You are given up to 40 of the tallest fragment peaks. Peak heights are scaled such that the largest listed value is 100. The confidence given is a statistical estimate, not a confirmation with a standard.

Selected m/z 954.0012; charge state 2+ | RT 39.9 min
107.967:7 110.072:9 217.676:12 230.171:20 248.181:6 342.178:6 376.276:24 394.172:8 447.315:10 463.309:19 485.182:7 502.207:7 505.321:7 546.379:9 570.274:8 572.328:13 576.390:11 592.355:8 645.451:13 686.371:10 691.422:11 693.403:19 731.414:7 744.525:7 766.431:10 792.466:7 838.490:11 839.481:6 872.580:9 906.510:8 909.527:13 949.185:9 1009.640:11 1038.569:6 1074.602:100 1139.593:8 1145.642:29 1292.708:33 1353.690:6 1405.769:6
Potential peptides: {"LGGNC[Carbamidomethyl]IFAPANVTSEK[TMT6plex]": 0.99}
Share of listed intensity explained: 52%
Cleavages seen: 11 of 15
Source protein: 3-hydroxyacyl-CoA dehydrogenase type-2 (Hsd17b10, O70351)
Organism: Rattus norvegicus
Fragment annotation: [(230.171, "tag ion"), (342.178, "b4"), (376.276, "y1"), (485.182, "b5-NH3"), (502.207, "b5"), (505.321, "y2"), (592.355, "y3"), (693.403, "y4"), (792.466, "y5"), (906.510, "y6"), (1074.602, "y8"), (1145.642, "y9"), (1292.708, "y10")]

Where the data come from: The sample derives from Rattus norvegicus. Sample conditions: material: adenohypophysis; multiplexed conditions: negative control and GnRH (gonadorelin) treated. Proteolytic enzyme: trypsin. Spectra from Q Exactive HF, fragmentation method HCD.